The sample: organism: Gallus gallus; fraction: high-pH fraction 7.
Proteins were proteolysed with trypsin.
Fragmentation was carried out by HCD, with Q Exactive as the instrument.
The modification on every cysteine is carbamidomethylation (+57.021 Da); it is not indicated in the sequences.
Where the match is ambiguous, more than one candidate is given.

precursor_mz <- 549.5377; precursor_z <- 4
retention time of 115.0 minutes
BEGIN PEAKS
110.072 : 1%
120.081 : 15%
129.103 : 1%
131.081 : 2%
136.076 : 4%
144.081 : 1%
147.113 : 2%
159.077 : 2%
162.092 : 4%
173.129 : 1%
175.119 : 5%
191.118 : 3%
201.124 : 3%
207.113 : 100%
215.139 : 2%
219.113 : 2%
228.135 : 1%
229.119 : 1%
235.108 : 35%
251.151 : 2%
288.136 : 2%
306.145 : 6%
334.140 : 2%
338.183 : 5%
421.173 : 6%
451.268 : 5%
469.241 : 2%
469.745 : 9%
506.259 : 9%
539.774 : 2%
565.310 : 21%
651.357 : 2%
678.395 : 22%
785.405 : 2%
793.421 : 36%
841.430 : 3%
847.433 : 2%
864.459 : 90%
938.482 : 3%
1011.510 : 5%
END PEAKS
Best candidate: LHTVYQTVELPETHQMLR
P(correct): 90%
Close rivals: none
Modifications: none; Formula: C97H155N27O29S; Theoretical neutral mass: 2194.1205 Da; Intensity explained: 8%; Bond coverage: 5 of 17; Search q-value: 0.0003; Taxon: Gallus gallus
Peak identities:
110.07 → Imm-H
136.08 → Imm-Y
175.12 → y1
251.15 → b2
451.27 → b4
506.26 → y8(2+)
785.41 → y6
1011.51 → y8